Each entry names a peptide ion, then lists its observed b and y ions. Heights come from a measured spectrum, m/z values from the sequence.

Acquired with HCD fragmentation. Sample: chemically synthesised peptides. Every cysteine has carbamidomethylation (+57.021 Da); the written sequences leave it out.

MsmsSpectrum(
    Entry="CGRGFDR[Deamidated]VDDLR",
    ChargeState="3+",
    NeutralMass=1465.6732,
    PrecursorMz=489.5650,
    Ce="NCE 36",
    Mz=np.array([175.119,216.095,288.203,347.142,374.160,403.230,431.182,518.257,578.250,617.325,693.277,850.362]),
    rel_int=np.array([17,1,100,9,4,17,2,47,6,22,50,2]),
    ion=["y1","b4^2+","y2","b6^2+","b3","y3","b4","y4","b5","y5","b6","b7"]
)

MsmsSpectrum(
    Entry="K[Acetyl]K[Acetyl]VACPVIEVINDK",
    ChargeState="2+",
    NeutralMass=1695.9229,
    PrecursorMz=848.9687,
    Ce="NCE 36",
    Mz=np.array([147.113,262.140,341.218,376.183,440.287,489.267,511.324,588.335,671.354,717.378,830.462,867.476,929.530,1026.583,1186.614,1257.651,1356.719]),
    rel_int=np.array([17,19,100,33,56,37,20,28,15,26,21,6,5,36,12,17,15]),
    ion=["y1","y2","b2","y3","b3","y4","b4","y5","b5","y6","y7","b7","y8","y9","y10","y11","y12"]
)

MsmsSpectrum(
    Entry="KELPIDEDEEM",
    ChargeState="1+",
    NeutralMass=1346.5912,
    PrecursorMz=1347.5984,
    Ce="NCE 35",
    Mz=np.array([150.058,258.145,279.101,371.229,468.282,581.366,652.213,696.393,767.240,825.435,880.324,940.462,977.377,1069.505,1090.461,1198.547]),
    rel_int=np.array([4,16,5,80,23,54,3,71,6,28,3,42,100,22,24,19]),
    ion=["y1","b2","y2","b3","b4","b5","y5","b6","y6","b7","y7","b8","y8","b9","y9","b10"]
)